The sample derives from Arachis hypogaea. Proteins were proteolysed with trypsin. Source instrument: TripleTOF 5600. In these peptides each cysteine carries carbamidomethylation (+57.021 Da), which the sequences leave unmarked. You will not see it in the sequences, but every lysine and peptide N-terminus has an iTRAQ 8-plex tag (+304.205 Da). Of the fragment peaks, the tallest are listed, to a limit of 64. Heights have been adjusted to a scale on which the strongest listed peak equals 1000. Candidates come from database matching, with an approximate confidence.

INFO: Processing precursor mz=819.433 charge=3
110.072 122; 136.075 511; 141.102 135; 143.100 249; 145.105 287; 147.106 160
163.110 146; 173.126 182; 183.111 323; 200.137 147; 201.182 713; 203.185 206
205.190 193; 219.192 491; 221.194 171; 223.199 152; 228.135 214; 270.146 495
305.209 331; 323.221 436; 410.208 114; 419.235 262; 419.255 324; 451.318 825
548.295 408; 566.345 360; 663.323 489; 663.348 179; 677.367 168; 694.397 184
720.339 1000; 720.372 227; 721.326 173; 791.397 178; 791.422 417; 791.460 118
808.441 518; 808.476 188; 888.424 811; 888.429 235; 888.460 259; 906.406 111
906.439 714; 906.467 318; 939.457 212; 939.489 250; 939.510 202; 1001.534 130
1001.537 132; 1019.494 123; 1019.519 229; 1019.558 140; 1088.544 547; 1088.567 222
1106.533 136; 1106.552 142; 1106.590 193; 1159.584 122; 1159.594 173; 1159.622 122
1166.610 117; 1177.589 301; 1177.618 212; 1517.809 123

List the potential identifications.
NEDGVSLSALNLMNQDK (near certain)

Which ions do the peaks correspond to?
451.32 y1
566.35 y2
694.40 y3
808.44 y4
939.49 y5
1166.61 y7
419.26 b1
548.30 b2
663.32 b3
720.34 b4
906.44 b6
1019.52 b7
1106.55 b8
1177.59 b9
1517.81 b12
677.37 y3-NH3
791.42 y4-NH3
888.43 b6-H2O
1001.53 b7-H2O
1088.54 b8-H2O
1159.59 b9-H2O
200.14 int. LN-CO
228.14 int. LN
305.21 intact tag

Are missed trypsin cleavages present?
There are none.

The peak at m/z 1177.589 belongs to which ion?
It is b9 at m/z 1177.589: the first 9 residues (NEDGVSLSA), charge 1+.

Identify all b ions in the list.
b1, b2, b3, b4, b6, b7, b8, b9 and b12.

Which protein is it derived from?
caffeate O-methyltransferase (Ahy_A10g048910, A0A445B683), residues 118 to 134; it is shared, with other genes numbering 1.